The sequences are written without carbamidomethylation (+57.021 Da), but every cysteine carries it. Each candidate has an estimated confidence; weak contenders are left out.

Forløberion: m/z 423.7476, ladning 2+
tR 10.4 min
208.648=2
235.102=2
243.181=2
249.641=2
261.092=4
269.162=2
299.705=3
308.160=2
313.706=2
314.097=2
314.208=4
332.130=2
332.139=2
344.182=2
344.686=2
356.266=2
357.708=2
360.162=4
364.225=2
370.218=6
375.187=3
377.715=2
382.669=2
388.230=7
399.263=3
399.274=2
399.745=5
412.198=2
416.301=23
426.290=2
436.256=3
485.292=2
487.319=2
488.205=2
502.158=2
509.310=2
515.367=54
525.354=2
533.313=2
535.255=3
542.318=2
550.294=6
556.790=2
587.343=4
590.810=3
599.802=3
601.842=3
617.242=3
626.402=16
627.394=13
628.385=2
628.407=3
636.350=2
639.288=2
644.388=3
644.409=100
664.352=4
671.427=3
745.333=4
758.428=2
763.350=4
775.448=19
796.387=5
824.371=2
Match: AMEVLKR
ID confidence: 95%
Modified residues: none
Formula: C36H67N11O10S
Theoretical neutral mass: 845.4793 Da
Bond coverage: 4 of 6
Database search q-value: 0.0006
Precursor neutral mass: 845.481 Da
Stretches of unproven order: L5-R7
Peak labels: int(ME) 261.092, y5-H2O++ 313.706, b3 332.130, int(MEV) 360.162, y6++ 388.230, y3-NH3 399.274, y3 416.301, y4 515.367, y5-H2O 626.402, y5-NH3 627.394, y5 644.409, y6-NH3 758.428, y6 775.448

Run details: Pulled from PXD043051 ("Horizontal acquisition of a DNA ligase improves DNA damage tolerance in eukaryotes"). The sample originates from Adineta vaga. Sample conditions: material: whole animal soluble protein extract. Digested with trypsin. The instrument used was timsTOF Pro.